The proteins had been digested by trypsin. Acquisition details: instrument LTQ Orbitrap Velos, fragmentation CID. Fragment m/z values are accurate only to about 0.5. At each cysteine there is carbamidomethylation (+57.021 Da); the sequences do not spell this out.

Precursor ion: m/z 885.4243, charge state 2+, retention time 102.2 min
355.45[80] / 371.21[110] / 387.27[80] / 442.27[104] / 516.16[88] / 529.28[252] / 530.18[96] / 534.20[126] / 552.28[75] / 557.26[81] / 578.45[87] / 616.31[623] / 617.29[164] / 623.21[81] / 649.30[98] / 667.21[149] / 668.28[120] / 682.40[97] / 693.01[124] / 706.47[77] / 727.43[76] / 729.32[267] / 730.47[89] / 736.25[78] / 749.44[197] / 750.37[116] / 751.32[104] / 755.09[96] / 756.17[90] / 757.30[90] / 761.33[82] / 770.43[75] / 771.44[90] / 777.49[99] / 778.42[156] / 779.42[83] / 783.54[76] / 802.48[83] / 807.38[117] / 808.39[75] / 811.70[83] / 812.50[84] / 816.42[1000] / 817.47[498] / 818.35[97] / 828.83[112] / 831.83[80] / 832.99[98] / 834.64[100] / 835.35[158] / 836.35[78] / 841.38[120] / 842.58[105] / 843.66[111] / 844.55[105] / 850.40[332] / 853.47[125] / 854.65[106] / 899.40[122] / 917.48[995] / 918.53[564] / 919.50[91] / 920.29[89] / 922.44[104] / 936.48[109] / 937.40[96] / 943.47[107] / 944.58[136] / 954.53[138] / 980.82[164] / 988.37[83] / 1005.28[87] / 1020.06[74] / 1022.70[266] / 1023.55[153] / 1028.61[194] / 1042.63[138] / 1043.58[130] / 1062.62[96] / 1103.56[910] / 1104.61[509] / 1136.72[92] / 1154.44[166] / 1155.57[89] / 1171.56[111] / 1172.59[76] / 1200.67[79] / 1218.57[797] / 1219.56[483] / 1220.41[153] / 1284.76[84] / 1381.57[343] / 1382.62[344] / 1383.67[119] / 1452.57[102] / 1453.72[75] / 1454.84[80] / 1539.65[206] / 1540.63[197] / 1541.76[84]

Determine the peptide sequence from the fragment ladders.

The precursor's neutral mass is 1768.834 Da, given m/z 885.4243 and charge 2+.

y ladder, starting at 19.018 for water plus a proton, read from the C-terminus:
y? 442.27: +423.25 = a gap, left open
y? 529.28: +87.01 = S
y? 616.31: +87.03 = S
y? 729.32: +113.01 = L/I
y? 816.42: +87.10 = S
y? 917.48: +101.06 = T
y? 1103.56: +186.08 = W
y? 1218.57: +115.01 = D
y? 1381.57: +163.00 = Y
y? 1452.57: +71.00 = A
y? 1539.65: +87.08 = S
Delta mass, final y ion to intact peptide (MH+): 230.19 = a gap consistent with D + D, or E + T, or M + V

Take a proton (1.007) as the start and read the b series from the N-terminus:
b? 667.21: +666.20 = a gap, left open
b? 1154.44: +487.23 = a gap, left open

Partial sequence: (230.19 Da)SAYDWTSLSS(423.25 Da). L = Leu or Ile.

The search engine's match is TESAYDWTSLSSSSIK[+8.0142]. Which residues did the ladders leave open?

230.19: TE, 230.090 by calculation
423.25: SSIK[+8.0142], 423.257 by calculation
The peptide's calculated mass is 1768.825 Da.

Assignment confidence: 0.99
Annotation: 442.27 -> y4, 529.28 -> y5, 616.31 -> y6, 729.32 -> y7, 816.42 -> y8, 917.48 -> y9, 1103.56 -> y10, 1218.57 -> y11, 1381.57 -> y12, 1452.57 -> y13, 1539.65 -> y14, 770.43 -> y14 2+, 667.21 -> b6, 1154.44 -> b10, 1200.67 -> y11-H2O, 371.21 -> b4-H2O, 534.20 -> b5-H2O, 649.30 -> b6-H2O, 835.35 -> b7-H2O or y15 2+, 530.18 -> y5 isotope, 617.29 -> y6 isotope, 730.47 -> y7 isotope, 817.47 -> y8 isotope, 918.53 -> y9 isotope, 1104.61 -> y10 isotope, 1155.57 -> b10 isotope, 1219.56 -> y11 isotope, 1382.62 -> y12 isotope, 1453.72 -> y13 isotope, 1540.63 -> y14 isotope